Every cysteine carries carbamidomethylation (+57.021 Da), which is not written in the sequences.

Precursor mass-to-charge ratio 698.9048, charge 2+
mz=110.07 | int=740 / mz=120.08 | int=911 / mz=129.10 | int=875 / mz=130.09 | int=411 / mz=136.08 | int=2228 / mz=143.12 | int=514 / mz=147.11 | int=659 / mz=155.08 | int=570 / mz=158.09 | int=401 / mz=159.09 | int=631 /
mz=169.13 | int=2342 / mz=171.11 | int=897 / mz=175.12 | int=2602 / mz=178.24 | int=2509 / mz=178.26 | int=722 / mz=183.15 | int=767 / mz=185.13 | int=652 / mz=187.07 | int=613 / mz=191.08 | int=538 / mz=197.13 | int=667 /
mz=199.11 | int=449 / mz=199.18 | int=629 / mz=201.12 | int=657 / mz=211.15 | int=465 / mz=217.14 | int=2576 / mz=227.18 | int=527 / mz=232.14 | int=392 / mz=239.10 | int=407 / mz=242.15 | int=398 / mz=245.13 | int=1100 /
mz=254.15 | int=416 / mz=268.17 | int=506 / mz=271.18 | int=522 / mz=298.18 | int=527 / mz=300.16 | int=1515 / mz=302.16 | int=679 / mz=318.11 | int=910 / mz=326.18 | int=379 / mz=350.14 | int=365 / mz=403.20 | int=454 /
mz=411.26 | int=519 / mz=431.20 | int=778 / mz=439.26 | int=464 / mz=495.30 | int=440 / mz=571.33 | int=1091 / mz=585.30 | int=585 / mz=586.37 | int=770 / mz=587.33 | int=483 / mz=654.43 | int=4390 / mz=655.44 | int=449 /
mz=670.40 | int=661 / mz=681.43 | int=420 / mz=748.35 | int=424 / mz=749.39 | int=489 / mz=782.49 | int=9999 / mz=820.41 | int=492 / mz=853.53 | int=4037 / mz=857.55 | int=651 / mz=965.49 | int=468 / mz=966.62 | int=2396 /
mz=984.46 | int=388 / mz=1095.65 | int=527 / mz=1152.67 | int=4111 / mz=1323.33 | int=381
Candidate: LMGELAPVALAVGR
Chance of being right: 0.99
PTMs: none; Theoretical neutral mass: 1395.7908 Da; Order taken from the database: L1-M2, P7-V8, A9-V12
Marked peaks: 143.12 [internal VA-CO], 158.09 [y1-NH3], 169.13 [internal PV-CO], 171.11 [internal VA], 175.12 [y1], 185.13 [internal LA], 187.07 [internal GE], 197.13 [internal PV], 217.14 [a2], 232.14 [y2], 245.13 [b2], 268.17 [internal APV], 300.16 [internal GEL], 302.16 [b3], 318.11 [internal MGE], 403.20 [a4], 431.20 [b4], 586.37 [y6], 782.49 [y8], 853.53 [y9], 966.62 [y10], 1095.65 [y11], 1152.67 [y12]

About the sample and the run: Sample source (organism): Moorella thermoacetica ATCC 39073. enzyme=trypsin. Fragmentation by HCD; spectra measured on Orbitrap Fusion Lumos.